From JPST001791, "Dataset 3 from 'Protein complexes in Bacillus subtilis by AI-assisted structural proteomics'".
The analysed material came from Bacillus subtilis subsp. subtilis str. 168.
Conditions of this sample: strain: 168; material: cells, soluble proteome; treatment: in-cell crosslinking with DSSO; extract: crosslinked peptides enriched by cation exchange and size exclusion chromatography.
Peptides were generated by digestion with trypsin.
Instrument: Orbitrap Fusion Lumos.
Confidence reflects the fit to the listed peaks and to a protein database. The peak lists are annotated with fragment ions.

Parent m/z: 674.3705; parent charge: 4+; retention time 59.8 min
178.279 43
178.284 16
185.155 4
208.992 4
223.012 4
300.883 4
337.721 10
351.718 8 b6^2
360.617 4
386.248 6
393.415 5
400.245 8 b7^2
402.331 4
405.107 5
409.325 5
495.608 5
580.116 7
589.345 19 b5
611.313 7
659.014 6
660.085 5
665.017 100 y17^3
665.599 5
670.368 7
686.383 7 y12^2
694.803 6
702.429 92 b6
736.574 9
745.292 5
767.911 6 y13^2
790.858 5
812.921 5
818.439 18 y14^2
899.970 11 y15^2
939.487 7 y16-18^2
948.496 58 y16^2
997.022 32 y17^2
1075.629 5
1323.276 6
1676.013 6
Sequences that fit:
* GRVYLLPPYTYVDRNEITVQGLK [good]
Modifications: none
Monoisotopic mass: 2693.4541 Da
Mass error: -0.4 ppm
Explained intensity: 64%
Bonds covered: 7 of 22
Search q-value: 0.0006
Protein's organism: Bacillus subtilis
Neutral mass: 2693.453 Da
Order taken from the database: G1-L5, V12-K23